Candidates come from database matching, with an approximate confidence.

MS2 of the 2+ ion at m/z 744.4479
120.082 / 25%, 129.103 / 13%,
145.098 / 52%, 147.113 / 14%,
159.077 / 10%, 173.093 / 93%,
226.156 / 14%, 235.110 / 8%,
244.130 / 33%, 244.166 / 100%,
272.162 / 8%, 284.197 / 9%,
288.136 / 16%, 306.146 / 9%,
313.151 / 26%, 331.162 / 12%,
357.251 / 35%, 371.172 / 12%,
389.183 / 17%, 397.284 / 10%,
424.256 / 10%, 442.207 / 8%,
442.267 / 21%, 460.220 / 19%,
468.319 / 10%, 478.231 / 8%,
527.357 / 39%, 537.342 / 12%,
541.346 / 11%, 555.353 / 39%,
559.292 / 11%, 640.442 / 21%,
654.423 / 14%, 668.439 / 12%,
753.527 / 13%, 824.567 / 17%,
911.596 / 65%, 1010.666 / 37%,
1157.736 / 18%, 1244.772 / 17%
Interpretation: TAASFVSALIGIIPK
Conf.: confident
Alternative assignments: none
Chemical formula: C70H118N16O19; Error: +3.6 ppm; Explained intensity: 82%; Cleavages seen: 12 of 14; Order not shown by the fragments: T1-A2, G11-I12
Assigned peaks: 120.082 imm(F), 129.103 y1-H2O, 145.098 a2, 147.113 y1, 159.077 internal AS, 173.093 b2, 226.156 y2-H2O, 235.110 internal SF, 244.130 b3, 244.166 y2, 272.162 internal SAL, 284.197 internal LIG, 288.136 internal ASF-H2O, 306.146 internal ASF, 313.151 b4-H2O, 331.162 b4, 357.251 y3, 397.284 internal LIGI, 460.220 b5-H2O, 478.231 b5, 527.357 y5, 559.292 b6-H2O, 640.442 y6, 753.527 y7, 824.567 y8, 911.596 y9, 1010.666 y10, 1157.736 y11, 1244.772 y12

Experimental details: organism=Arabidopsis thaliana. Soluble proteins from ground 6 DAS seedlings in HEPES buffer, short SDS-PAGE, in-gel trypsin digestion; nanoLC on a 40 cm C18 column, 60 min gradient, Q Exactive HF DDA (top 30). Proteolytic enzyme: trypsin.